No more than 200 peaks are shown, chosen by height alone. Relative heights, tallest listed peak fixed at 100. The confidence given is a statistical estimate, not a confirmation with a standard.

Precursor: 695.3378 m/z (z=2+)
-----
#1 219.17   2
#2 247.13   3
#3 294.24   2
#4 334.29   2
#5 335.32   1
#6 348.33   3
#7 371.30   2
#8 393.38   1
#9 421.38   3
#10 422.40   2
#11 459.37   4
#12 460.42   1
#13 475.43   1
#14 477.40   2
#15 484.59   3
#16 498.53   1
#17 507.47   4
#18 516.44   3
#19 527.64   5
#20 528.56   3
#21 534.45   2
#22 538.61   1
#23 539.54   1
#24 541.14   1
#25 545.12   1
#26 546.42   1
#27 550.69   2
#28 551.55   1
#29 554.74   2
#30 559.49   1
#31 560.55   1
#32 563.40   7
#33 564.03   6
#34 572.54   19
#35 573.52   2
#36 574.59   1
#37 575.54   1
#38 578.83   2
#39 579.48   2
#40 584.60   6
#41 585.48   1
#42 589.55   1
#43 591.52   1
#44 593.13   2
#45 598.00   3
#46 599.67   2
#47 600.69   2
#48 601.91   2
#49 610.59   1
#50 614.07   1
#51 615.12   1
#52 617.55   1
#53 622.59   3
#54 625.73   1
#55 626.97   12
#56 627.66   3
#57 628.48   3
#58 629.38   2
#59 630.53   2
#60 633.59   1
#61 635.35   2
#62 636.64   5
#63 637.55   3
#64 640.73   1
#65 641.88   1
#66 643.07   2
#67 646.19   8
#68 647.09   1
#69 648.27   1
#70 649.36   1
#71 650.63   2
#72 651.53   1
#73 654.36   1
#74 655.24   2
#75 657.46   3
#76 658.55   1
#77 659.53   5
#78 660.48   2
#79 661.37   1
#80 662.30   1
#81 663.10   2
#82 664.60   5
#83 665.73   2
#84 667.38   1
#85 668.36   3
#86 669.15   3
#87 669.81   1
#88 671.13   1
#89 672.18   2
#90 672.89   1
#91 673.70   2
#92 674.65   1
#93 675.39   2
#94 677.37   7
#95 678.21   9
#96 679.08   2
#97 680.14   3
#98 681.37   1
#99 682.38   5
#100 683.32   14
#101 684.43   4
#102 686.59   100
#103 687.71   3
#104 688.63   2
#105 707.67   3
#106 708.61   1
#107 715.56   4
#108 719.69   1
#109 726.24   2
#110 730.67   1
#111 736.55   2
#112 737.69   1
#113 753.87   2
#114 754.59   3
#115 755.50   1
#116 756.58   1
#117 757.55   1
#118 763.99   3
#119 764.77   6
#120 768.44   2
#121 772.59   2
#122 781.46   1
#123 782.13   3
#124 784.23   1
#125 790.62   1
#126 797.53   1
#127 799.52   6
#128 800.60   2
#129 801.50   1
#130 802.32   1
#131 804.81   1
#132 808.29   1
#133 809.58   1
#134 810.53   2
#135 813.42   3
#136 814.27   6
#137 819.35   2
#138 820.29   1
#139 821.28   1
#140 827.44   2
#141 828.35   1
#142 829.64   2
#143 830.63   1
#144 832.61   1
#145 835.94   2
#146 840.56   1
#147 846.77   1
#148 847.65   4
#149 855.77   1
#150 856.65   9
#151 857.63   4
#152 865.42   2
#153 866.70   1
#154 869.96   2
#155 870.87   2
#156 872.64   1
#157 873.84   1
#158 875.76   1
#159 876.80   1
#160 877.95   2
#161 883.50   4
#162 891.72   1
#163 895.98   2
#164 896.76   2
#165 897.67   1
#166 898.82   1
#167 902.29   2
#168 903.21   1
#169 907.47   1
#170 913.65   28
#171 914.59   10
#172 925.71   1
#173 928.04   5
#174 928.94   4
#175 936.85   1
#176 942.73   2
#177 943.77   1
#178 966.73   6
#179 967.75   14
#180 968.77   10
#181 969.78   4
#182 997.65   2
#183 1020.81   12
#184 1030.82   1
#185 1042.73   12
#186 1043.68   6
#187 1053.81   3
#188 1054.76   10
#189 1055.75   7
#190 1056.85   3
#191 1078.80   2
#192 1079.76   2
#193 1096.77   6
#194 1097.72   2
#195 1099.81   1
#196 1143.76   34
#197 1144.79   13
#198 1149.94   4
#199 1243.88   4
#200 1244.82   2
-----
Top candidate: VFTEGGYENVFK - almost certain
Modifications: none | Calculated monoisotopic mass: 1388.6612 Da | Precursor mass error: -0.1 ppm | Cleavages seen: 9 of 11 | Stretches of unproven order: V1-F2, N9-V10
Assigned peaks:
507.47 y4
636.64 y5
799.52 y6
856.65 y7
913.65 y8
1042.73 y9
1143.76 y10
572.54 y10²⁺
348.33 b3
477.40 b4
754.59 b7
883.50 b8
1096.77 b10
1243.88 b11
459.37 b4-H2O
516.44 b5-H2O
686.59 precursor-H2O²⁺
460.42 b4-H2O M+1
755.50 b7 M+1
800.60 y6 M+1
857.63 y7 M+1
914.59 y8 M+1
1043.68 y9 M+1
1097.72 b10 M+1
1144.79 y10 M+1
1244.82 b11 M+1

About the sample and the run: The sample was taken from Selaginella moellendorffii. Sample details: run type: fraction series; material: green tissue; extract: native protein extract, size exclusion chromatography; fraction: SEC fraction 20. The protease here was trypsin. Acquisition was done on Orbitrap Fusion Lumos. Fragment m/z values are accurate only to about 0.5.